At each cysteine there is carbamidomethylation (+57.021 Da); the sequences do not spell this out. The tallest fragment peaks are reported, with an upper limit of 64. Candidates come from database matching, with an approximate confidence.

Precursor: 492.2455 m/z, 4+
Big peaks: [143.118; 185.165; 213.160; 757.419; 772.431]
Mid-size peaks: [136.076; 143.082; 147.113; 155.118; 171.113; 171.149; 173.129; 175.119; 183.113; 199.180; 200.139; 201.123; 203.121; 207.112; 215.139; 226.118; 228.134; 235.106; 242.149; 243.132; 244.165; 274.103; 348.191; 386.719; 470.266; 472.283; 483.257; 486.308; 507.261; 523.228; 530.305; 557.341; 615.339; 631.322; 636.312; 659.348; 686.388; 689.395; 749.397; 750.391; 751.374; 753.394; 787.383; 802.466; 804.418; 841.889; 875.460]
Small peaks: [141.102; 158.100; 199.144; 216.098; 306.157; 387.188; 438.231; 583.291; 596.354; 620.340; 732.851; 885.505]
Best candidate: GLLSMDKQADEYENKPK
Conf.: very likely
Theoretical neutral mass: 1964.9513 Da; Precursor error: +0.8 ppm; Cleavages seen: 7 of 16; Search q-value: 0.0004; Organism: Nematostella vectensis; Precursor neutral mass: 1964.953 Da; Order taken from the database: G1-L2, S4-M5, D6-Y12, N14-K15
Identified fragments:
ion	m/z
y1 +K	147.113
y2 +P	244.165
y4 +NK	486.308
y5 +E	615.339
y12++	732.851
y14++ +SM	841.889
b2 +GL	171.113
a2	143.118
Imm-Y	136.076

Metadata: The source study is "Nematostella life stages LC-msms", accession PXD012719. Organism: Nematostella vectensis. The peptides result from digestion with trypsin. MS instrument: Q Exactive | fragmentation: HCD.